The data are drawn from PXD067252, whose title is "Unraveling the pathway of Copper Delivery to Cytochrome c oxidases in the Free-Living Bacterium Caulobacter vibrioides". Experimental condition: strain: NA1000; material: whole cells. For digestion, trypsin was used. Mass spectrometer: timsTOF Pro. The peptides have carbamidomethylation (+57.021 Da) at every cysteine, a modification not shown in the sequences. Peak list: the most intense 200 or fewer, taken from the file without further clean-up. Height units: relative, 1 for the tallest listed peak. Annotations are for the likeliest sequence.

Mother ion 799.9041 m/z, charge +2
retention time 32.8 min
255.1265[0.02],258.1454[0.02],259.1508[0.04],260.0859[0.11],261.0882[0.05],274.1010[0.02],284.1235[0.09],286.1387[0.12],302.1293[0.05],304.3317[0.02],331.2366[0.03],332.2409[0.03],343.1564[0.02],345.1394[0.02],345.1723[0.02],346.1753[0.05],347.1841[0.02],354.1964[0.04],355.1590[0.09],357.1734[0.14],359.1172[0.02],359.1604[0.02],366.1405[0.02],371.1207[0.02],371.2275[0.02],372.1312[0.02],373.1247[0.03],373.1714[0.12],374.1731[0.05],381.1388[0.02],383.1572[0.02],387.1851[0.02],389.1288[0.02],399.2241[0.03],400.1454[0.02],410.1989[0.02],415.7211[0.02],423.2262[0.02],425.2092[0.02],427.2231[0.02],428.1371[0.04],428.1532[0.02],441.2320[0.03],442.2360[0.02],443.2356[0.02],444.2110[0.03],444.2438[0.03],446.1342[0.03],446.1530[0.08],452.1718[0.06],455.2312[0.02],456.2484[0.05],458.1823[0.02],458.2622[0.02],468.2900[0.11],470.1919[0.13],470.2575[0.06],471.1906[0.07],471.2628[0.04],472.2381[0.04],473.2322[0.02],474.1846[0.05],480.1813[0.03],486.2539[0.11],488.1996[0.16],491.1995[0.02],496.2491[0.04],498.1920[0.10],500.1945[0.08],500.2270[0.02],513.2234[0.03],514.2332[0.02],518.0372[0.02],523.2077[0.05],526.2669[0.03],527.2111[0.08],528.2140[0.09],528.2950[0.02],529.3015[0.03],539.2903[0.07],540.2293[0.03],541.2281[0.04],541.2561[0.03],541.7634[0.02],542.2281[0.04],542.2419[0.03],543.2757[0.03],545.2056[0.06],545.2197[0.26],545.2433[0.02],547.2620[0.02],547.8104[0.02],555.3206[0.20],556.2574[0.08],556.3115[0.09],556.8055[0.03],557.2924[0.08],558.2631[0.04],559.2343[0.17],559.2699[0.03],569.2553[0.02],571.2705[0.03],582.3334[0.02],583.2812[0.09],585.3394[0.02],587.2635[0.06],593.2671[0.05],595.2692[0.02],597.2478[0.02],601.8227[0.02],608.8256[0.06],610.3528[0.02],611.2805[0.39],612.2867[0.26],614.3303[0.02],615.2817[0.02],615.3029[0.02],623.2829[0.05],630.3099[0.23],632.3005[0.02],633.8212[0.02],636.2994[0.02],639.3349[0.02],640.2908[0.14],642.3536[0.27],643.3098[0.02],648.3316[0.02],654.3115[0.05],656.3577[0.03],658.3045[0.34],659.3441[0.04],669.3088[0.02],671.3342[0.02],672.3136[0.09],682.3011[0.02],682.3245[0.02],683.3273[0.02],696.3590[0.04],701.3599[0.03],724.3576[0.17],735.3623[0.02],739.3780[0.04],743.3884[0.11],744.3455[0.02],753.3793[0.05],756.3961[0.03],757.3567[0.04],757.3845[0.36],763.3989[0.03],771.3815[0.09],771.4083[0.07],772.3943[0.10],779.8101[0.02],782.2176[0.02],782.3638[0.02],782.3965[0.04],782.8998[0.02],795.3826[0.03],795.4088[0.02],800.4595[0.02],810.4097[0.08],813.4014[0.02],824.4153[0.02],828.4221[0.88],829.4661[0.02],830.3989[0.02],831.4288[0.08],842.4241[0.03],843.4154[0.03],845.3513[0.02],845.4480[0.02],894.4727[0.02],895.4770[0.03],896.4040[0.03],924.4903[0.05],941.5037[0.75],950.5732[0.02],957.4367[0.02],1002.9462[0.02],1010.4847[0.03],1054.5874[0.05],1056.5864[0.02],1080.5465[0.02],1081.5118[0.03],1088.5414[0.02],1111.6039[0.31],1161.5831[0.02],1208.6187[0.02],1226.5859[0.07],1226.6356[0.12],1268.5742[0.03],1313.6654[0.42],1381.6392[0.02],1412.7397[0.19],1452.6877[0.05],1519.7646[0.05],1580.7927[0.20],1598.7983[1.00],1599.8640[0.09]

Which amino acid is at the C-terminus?
Lysine, i.e. K.

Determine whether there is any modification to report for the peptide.
Modifications to report: none.

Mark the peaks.
1598.7983 is p, 828.4221 is y8, 941.5037 is y9, 1313.6654 is y13, 757.3845 is y7, 658.3045 is b7, 1111.6039 is y11, 642.3536 is y6, 545.2197 is b6, 630.3099 is a7, 555.3206 is y5, 1412.7397 is y14, 488.1996 is b5, 640.2908 is b7-H2O, 470.1919 is b5-H2O, 286.1387 is b3, 1226.6356 is y12, 373.1714 is b4, 743.3884 is a8, 260.0859 is SDG internal, 468.2900 is y4, 771.3815 is b8, 556.3115 is y11(2+), 355.1590 is b4-H2O, 810.4097 is y8-H2O, 527.2111 is b6-H2O, 471.1906 is b5-H2O iso1, 924.4903 is y9-NH3, 374.1731 is b4 iso1, 1452.6877 is b15, 753.3793 is b8-H2O, 1054.5874 is y10, 739.3780 is y7-H2O, 842.4241 is b9, 331.2366 is y3, 399.2241 is DGLL internal, 1268.5742 is b13, 682.3245 is b14-H2O(2+), 957.4367 is b10, 274.1010 is ADS internal, 1208.6187 is y12-H2O, 648.3316 is y13-H2O(2+), 387.1851 is LADS internal, 824.4153 is b9-H2O, 1381.6392 is b14, 258.1454 is a3

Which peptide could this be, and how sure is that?
1. ADVSDGLLADSSHIAK 99%